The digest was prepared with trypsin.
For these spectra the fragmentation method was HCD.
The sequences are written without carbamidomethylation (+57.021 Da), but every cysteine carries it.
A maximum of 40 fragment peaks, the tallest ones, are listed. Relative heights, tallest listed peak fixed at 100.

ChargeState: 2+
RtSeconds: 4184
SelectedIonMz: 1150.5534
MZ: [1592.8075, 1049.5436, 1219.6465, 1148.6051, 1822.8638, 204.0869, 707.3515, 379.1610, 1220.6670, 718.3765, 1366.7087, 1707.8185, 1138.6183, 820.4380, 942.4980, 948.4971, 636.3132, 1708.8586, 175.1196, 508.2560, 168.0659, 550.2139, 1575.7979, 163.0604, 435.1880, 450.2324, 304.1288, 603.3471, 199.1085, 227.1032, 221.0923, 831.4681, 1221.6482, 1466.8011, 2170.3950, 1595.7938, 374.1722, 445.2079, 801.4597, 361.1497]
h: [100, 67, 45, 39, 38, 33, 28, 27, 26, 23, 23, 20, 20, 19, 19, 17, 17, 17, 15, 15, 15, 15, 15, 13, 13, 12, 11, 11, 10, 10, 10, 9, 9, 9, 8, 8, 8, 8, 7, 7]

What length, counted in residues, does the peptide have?
Length: 21 residues.

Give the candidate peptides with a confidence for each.
ASYGVDDPEFAVTQLAQTTMR, 0.99

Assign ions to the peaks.
  1592.8075 y14
  1049.5436 y9
  1219.6465 y11
  1148.6051 y10
  1822.8638 y16
  707.3515 y6
  379.1610 b4
  1366.7087 y12
  1707.8185 y15
  820.4380 y7
  948.4971 y8
  636.3132 y5
  175.1196 y1
  508.2560 y4
  1575.7979 y14-NH3
  435.1880 YGVD internal
  304.1288 b3-H2O
  199.1085 PE-CO internal
  227.1032 PE internal
  221.0923 YG internal
  374.1722 PEF internal
  445.2079 PEFA internal
  361.1497 b4-H2O

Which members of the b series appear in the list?
b4.

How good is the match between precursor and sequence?
A theoretical m/z of 1150.5468 puts the error at +5.7 ppm.

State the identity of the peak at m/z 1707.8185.
m/z 1707.8185 = y15; the last 15 residues (DPEFAVTQLAQTTMR), charge 1+.